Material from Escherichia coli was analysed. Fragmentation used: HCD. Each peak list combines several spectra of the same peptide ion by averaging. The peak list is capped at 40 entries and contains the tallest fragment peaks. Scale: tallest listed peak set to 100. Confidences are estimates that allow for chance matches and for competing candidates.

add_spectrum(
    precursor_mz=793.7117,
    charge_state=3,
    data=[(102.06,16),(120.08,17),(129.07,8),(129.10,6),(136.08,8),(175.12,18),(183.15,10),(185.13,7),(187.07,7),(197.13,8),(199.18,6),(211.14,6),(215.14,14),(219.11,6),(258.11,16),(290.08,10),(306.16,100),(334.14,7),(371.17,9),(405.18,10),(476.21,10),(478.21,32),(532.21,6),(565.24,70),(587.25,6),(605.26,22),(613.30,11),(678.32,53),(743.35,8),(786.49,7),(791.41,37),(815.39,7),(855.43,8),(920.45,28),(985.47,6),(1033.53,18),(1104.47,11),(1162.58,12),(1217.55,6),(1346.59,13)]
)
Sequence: AGEFAEPIC[Carbamidomethyl]ELELELLSGDMR (confidence 99%)
PTMs: carbamidomethylation on C9; Elemental formula: C102H163N25O36S2
Peak annotations: 175.12 (y1); 306.16 (y2); 478.21 (y4); 565.24 (y5); 678.32 (y6); 791.41 (y7); 920.45 (y8); 1033.53 (y9); 1162.58 (y10); 129.07 (b2); 258.11 (b3); 405.18 (b4); 476.21 (b5); 605.26 (b6); 815.39 (b8); 1104.47 (b10); 1217.55 (b11); 1346.59 (b12); 587.25 (b6-H2O); 183.15 (int PI-CO); 187.07 (int GE); 211.14 (int PI); 219.11 (int FA); 290.08 (int C[Carbamidomethyl]E); 334.14 (int GEF); 371.17 (int PIC[Carbamidomethyl]); 532.21 (int C[Carbamidomethyl]ELE); 613.30 (int PIC[Carbamidomethyl]EL); 102.06 (immonium E); 120.08 (immonium F)